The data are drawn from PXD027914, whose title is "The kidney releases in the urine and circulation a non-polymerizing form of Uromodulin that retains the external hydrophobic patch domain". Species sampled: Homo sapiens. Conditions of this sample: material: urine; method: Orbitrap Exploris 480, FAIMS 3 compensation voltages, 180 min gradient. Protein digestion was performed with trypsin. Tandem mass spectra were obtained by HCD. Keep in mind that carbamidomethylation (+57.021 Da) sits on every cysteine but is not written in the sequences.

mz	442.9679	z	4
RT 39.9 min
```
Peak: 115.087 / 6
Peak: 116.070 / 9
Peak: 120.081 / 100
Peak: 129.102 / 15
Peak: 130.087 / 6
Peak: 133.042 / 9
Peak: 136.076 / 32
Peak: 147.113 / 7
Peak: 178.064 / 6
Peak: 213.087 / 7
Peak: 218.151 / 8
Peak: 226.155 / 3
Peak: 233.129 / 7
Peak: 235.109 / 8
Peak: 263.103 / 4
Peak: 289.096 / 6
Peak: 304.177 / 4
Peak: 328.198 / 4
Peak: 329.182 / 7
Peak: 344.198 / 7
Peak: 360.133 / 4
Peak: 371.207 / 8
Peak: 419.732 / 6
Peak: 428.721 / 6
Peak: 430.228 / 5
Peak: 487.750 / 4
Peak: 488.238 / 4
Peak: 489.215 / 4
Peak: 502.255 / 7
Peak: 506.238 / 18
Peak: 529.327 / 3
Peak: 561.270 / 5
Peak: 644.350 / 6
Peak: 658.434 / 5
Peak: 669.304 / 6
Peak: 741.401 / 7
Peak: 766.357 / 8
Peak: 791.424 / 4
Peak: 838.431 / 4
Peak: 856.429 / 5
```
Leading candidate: FDFRPKPDPYCQAK
Confidence: near certain
Could also be: none
PTMs: only the fixed ones
Precursor mass error: +1.3 ppm
Backbone bonds with an ion: 7 of 13
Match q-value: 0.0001
Precursor neutral mass: 1767.842 Da
Order taken from the database: F1-D2, F3-K6, P7-D8, C11-Q12
Identified fragments: [(120.081, "F immonium"), (129.102, "y1-H2O+"), (130.087, "y1-NH3+"), (133.042, "C(cam) immonium"), (136.076, "Y immonium"), (147.113, "y1+"), (213.087, "PD internal"), (218.151, "y2+"), (226.155, "PK internal"), (235.109, "a2+"), (263.103, "b2+"), (289.096, "CQ internal"), (304.177, "FR internal"), (328.198, "y3-H2O+"), (329.182, "y3-NH3+"), (360.133, "CQA internal"), (489.215, "y4-NH3+"), (502.255, "b8++"), (506.238, "y4+"), (529.327, "FRPK internal"), (669.304, "y5+"), (766.357, "y6+"), (791.424, "b6+")]